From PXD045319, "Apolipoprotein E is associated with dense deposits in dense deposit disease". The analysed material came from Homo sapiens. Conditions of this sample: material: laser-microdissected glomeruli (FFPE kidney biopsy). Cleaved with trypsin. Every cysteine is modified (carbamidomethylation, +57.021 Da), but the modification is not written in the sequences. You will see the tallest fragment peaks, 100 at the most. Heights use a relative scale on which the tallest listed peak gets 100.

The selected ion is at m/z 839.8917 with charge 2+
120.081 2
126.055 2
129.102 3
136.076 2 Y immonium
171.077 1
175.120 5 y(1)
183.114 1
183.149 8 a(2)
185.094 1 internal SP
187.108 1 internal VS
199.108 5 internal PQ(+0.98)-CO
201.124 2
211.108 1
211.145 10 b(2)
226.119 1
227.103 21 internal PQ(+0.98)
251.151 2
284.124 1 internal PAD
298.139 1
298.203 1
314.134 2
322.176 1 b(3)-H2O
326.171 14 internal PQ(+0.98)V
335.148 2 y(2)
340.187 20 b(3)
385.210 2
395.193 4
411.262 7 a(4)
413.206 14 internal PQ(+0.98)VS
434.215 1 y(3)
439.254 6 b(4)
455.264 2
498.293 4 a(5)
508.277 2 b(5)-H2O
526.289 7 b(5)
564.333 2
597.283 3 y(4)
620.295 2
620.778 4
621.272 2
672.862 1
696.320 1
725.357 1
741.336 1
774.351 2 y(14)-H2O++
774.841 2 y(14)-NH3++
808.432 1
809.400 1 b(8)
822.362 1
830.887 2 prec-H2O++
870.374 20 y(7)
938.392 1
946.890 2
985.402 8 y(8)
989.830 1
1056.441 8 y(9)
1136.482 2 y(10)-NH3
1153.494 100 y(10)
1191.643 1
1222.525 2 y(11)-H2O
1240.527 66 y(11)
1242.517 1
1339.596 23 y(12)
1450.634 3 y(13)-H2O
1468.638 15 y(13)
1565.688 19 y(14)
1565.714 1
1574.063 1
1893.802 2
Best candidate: LPQ(+0.98)VSPADSGEYVCR, 0.99
Formula: C71H111N19O26S
Theoretical neutral mass: 1677.7668 Da
Mass error: +1.2 ppm
Explained intensity: 88%
Bonds covered: 12 of 14
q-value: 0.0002
Protein match: Basement membrane-specific heparan sulfate proteoglycan core protein (HSPG2, P98160)
Taxon: Homo sapiens